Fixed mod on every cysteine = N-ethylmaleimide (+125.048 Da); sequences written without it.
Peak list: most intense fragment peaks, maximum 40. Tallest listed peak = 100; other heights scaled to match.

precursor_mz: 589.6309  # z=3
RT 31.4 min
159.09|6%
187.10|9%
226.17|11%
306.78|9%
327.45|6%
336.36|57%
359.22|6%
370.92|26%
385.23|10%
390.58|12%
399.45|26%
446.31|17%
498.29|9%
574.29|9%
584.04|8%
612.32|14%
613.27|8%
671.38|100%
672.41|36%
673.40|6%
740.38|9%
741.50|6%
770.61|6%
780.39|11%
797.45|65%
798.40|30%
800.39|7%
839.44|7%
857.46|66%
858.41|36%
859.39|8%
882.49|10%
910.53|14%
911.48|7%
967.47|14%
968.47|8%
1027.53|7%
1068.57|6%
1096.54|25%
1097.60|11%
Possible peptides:
1. (+42.01)-RADLNQGIGEPQSPSR [0.70]
What each peak is:
y6	671.38
y8	857.46
b7	797.45
y6^2+	336.36
y8 M+1	858.41
y6 M+1	672.41
b7 M+1	798.40
b6^2+	370.92
b7^2+	399.45
b10	1096.54
y4	446.31
b9	967.47
b5	612.32
b8	910.53
b7-NH3	780.39
b10 M+1	1097.60
b3	385.23
a8	882.49
b6	740.38
b4	498.29
y5	574.29
b5^2+	306.78
p-H2O^3+	584.04
b9 M+1	968.47
y10	1027.53
y7	800.39
y8-H2O	839.44
b8 M+1	911.48
a10	1068.57
y3	359.22

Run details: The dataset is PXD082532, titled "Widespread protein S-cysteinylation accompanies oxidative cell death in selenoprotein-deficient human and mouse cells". Species listed for the study: Homo sapiens and Mus musculus. Protease for the digest: trypsin. Instrument = Orbitrap Fusion Lumos; fragmentation = HCD. Low-resolution MS/MS; allow 0.5 m/z on fragment masses.